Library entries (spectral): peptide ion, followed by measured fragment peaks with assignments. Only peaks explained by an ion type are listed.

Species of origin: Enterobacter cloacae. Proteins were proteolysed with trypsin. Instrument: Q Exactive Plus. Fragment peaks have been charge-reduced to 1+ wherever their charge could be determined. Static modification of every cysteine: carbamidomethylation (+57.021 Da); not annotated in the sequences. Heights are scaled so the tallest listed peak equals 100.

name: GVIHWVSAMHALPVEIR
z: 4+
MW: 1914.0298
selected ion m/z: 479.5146
# mass|abundance|ion
157.097|9|b2
158.092|6|y1-17
159.092|12|imm W
169.133|6|internal-PV-28
175.119|23|y1
197.128|6|internal-PV
209.104|6|internal-HA
223.155|7|internal-IH-28
251.151|33|internal-IH
288.203|53|y2
296.153|3|internal-HW-28
322.187|2|internal-HAL
324.146|5|internal-HW
326.172|3|internal-PVE
340.146|4|internal-AMH
399.236|6|y3-18
400.225|3|y3-17
407.241|3|b4
417.246|46|y3
427.175|5|internal-SAMH
437.231|10|internal-IHW
516.317|15|y4
568.822|2|y10^2
593.323|5|b5
613.368|100|y5
664.395|16|a6
692.392|2|b6
726.452|32|y6
746.399|3|y13-17^2
797.489|48|y7
832.447|3|b8-18
850.454|3|b8
934.553|32|y8
981.500|16|b9
1065.582|2|y9
1090.569|8|a10
1118.559|45|b10
1161.601|6|a11
1189.593|77|b11
1223.661|21|y11
1302.676|19|b12
1322.732|10|y12
1508.813|24|y13
1645.866|21|y14
Estimated probability: 0.99

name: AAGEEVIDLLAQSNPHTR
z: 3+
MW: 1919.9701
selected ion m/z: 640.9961
# mass|abundance|ion
143.082|22|b2
175.119|21|y1
200.103|16|b3
258.109|10|internal-AGE
276.167|8|y2
301.153|5|a4
313.187|9|internal-LAQ
316.114|20|internal-GEE
328.187|6|internal-VID
329.148|6|b4
342.203|28|internal-EVI
413.236|7|internal-DLLA
415.182|8|internal-GEEV
510.279|48|y4
557.259|7|b6
624.325|20|y5
711.356|47|y6
822.396|5|y7-17
839.414|46|y7
910.453|100|y8
1023.536|43|y9
1136.617|13|y10
1251.643|25|y11
1364.735|22|y12
1463.795|12|y13
Estimated probability: 0.99

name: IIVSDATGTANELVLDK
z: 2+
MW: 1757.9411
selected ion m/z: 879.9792
# mass|abundance|ion
129.102|7|y1-18
130.087|4|y1-17
145.097|2|internal-AT-28
147.113|7|y1
173.093|6|internal-AT
185.165|6|internal-IV-28
187.108|7|internal-VS
199.181|90|a2
213.160|4|internal-IV
215.138|3|internal-EL-28
227.176|100|b2
243.135|4|internal-EL
244.093|3|internal-NE
262.141|17|y2
274.103|5|internal-SDA
284.125|5|internal-VSD-18
302.135|9|internal-VSD
326.244|15|b3
373.173|6|internal-VSDA
375.154|3|internal-SDAT
375.224|29|y3
395.267|3|b4-18
474.293|20|y4
510.294|5|b5-18
528.304|4|b5
587.382|8|y5
757.890|5|y15-18^2
830.464|17|y7
901.505|20|y8
1002.549|18|y9
1059.572|70|y10
1160.617|65|y11
1231.662|32|y12
1346.678|22|y13
1415.694|5|y14-18
1416.717|4|y14-18 13C
1433.716|67|y14
1514.766|6|y15-18
1532.784|45|y15
Estimated probability: 0.99

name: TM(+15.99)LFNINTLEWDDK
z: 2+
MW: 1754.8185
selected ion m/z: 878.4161
# mass|abundance|ion
129.103|11|y1-18
130.087|5|y1-17
147.113|10|y1
159.092|5|imm W
185.093|12|b2-64
197.129|4|internal-TL-18
200.140|4|internal-NI-28
215.139|5|internal-TL
216.098|4|internal-NT
228.135|5|internal-NI
231.080|5|b2-18
233.132|5|internal-M(+15.99)L-28
243.135|3|internal-LE
249.091|100|b2
261.127|5|internal-M(+15.99)L
262.141|23|y2
298.176|12|b3-64
311.172|3|internal-INT-18
329.183|5|internal-INT
334.181|3|a3
344.162|6|b3-18
362.175|57|b3
375.204|8|internal-LFN
377.168|21|y3
408.194|4|internal-M(+15.99)LF
458.228|7|internal-NTLE
481.251|10|a4
509.244|8|b4
545.231|3|y4-18
563.248|51|y4
606.260|11|b5-17
623.287|7|b5
672.379|3|b6-64
674.279|9|y5-18
692.290|33|y5
719.351|4|b6-17
736.374|13|b6
805.376|19|y6
906.424|22|y7
1002.458|4|y8-18
1003.442|10|y8-17
1020.467|67|y8
1047.528|5|b9-17
1116.531|3|y9-17
1133.551|31|y9
1230.572|10|y10-17
1247.595|59|y10
1377.642|4|y11-17
1394.664|54|y11
1490.725|6|y12-17
1507.749|44|y12
Estimated probability: 0.99

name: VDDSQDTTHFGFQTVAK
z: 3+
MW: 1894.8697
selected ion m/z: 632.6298
# mass|abundance|ion
147.113|38|y1
159.112|9|y3^2
187.108|39|a2
200.140|11|y2-18
201.123|18|y2-17
215.103|33|b2
218.150|37|y2
317.219|8|y3
330.129|11|b3
418.267|14|y4
618.826|12|y11^2
676.338|16|y12^2
731.851|10|y13-17^2
733.400|9|y7-17
750.418|40|y7
841.393|49|y15^2
890.407|19|y16-17^2
897.486|53|y8
1034.547|42|y9
1135.587|17|y10
1566.763|38|y14
1796.811|100|y16
Estimated probability: 0.99